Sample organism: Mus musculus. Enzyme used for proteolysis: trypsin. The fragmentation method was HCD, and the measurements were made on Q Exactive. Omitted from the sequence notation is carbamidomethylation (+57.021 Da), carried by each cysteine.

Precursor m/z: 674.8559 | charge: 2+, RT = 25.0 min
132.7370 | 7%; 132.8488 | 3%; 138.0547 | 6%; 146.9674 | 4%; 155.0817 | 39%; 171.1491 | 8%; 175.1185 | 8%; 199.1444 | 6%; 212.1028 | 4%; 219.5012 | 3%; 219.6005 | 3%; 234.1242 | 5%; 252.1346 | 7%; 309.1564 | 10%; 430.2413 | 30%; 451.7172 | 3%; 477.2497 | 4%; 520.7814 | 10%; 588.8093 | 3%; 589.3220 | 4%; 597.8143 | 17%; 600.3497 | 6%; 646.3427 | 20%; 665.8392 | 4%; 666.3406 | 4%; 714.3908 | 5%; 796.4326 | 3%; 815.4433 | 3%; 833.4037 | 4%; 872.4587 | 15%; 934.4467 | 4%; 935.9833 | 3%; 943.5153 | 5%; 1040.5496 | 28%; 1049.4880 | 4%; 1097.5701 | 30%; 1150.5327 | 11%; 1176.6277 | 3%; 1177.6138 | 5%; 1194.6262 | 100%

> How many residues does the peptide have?
Residue count: 15.

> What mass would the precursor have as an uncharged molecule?
Computed: 1347.697 Da. Method: (m/z − 1.00728) × 2.

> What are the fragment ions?
175.1185 -> y1, 430.2413 -> y4, 600.3497 -> y6, 714.3908 -> y7, 815.4433 -> y8, 872.4587 -> y9, 1040.5496 -> y11, 520.7814 -> y11^2, 1097.5701 -> y12, 1194.6262 -> y13, 597.8143 -> y13^2, 646.3427 -> y14^2, 155.0817 -> b2, 252.1346 -> b3, 309.1564 -> b4, 477.2497 -> b6, 588.8093 -> y13-H2O^2, 234.1242 -> b3-H2O, 666.3406 -> precursor-NH3^2

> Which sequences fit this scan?
GPPGPAGTNGIPGTR - firm